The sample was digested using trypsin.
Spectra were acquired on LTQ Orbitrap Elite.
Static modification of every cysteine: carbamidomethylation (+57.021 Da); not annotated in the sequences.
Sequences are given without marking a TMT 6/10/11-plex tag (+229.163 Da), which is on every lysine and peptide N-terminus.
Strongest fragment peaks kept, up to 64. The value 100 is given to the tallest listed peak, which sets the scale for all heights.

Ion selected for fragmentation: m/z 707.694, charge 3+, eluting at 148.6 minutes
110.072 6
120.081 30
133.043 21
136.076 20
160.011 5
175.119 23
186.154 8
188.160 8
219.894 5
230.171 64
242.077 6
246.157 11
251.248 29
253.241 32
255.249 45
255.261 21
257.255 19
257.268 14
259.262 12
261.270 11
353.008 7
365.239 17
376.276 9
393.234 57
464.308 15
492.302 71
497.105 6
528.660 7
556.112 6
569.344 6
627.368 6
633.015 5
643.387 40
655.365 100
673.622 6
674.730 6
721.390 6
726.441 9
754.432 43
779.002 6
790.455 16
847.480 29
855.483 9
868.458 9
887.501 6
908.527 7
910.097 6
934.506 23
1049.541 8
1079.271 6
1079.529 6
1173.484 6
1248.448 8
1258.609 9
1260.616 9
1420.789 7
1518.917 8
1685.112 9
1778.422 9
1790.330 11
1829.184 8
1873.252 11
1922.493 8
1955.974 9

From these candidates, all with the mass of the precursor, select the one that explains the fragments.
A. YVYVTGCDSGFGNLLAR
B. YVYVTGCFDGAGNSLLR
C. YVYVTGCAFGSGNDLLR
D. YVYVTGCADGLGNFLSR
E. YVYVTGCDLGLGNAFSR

A, sequence YVYVTGCDSGFGNLLAR. Match counts for b and y ions: 12 for A, 7 for B, 7 for C, 8 for D and 8 for E.

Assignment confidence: 99%
Marked peaks:
Imm-F 120.081
Imm-C(cam) 133.043
Imm-Y 136.076
y(1) 175.119
intact tag 230.171
y(2) 246.157
a(1) 365.239
b(1) 393.234
a(2) 464.308
b(2) 492.302
y(5)-NH3 569.344
a(3) 627.368
y(6) 643.387
b(3) 655.365
a(4) 726.441
b(4) 754.432
y(7) 790.455
y(8) 847.480
b(5) 855.483
y(9) 934.506
y(10) 1049.541